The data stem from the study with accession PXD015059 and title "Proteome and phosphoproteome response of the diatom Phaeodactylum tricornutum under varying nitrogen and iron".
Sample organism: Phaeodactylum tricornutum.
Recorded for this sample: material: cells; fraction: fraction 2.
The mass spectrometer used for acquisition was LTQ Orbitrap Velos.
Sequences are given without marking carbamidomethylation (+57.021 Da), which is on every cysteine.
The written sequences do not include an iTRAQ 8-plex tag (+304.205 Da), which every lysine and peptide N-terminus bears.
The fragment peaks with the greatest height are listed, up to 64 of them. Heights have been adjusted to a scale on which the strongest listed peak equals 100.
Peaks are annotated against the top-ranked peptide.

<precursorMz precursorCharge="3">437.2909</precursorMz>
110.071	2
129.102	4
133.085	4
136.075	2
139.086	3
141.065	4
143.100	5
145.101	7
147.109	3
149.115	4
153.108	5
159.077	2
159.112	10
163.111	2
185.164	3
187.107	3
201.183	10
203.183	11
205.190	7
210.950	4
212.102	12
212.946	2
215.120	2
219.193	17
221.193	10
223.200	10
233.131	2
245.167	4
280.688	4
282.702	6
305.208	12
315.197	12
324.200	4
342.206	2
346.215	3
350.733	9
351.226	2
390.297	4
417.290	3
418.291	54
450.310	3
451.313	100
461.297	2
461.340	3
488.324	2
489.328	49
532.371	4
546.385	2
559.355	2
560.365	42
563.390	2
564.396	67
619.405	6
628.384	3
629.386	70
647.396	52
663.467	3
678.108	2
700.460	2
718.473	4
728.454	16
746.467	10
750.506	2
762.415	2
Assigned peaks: 141.065 = int AS-H2O | 159.077 = int AS | 159.112 = int SV-CO | 187.107 = int SV | 282.702 = y2²⁺ | 305.208 = cleaved tag | 390.297 = a1 | 418.291 = b1 | 451.313 = y1 | 489.328 = b2 | 532.371 = a3 | 546.385 = y2-H2O | 560.365 = b3 | 564.396 = y2 | 619.405 = a4 | 629.386 = b4-H2O | 647.396 = b4 | 663.467 = y3 | 718.473 = a5 | 728.454 = b5-H2O | 746.467 = b5
First choice: LAASVLK (99%)
Mass error: -6.2 ppm
Share of listed intensity explained: 72%
Bond coverage: 6 of 6
Order not shown by the fragments: none